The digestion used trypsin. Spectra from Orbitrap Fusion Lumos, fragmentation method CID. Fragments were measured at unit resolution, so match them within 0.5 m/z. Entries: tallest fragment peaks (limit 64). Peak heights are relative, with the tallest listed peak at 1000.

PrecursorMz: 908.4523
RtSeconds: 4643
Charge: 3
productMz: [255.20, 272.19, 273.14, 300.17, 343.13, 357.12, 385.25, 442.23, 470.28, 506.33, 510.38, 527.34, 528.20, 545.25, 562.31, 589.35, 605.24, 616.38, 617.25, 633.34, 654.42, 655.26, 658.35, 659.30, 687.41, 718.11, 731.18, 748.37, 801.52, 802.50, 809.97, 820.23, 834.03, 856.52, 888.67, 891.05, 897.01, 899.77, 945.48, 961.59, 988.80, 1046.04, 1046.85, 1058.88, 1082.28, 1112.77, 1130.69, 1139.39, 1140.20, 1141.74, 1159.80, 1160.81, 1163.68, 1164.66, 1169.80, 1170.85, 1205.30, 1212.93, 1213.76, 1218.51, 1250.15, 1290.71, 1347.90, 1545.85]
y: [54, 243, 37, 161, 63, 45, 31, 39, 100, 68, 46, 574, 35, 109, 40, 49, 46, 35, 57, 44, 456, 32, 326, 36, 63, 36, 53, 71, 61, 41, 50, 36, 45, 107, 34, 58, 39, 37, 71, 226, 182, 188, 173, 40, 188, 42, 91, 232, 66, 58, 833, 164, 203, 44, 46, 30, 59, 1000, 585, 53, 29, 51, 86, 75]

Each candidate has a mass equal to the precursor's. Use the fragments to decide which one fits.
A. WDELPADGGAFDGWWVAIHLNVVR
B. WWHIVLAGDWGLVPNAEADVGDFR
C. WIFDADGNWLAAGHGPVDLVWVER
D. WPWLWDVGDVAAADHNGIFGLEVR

(C)
Per candidate, the matched b and y ions number 3 for A, 3 for B, 17 for C and 4 for D.

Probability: 99%
Peaks accounted for:
| m/z | ion |
|---|---|
| 272.19 | a2 |
| 300.17 | b2 |
| 385.25 | y3-H2O |
| 545.25 | b4-NH3 |
| 562.31 | b4 |
| 589.35 | y4 |
| 633.34 | b5 |
| 718.11 | y13++ |
| 748.37 | b6 |
| 801.52 | y6 |
| 802.50 | y6 isotope |
| 809.97 | y15++ |
| 988.80 | y18++ |
| 1046.04 | y19++ |
| 1112.77 | y9 |
| 1139.39 | y21++ |
| 1169.80 | y10 |
| 1170.85 | y10 isotope |
| 1212.93 | y22++ |
| 1218.51 | b10 |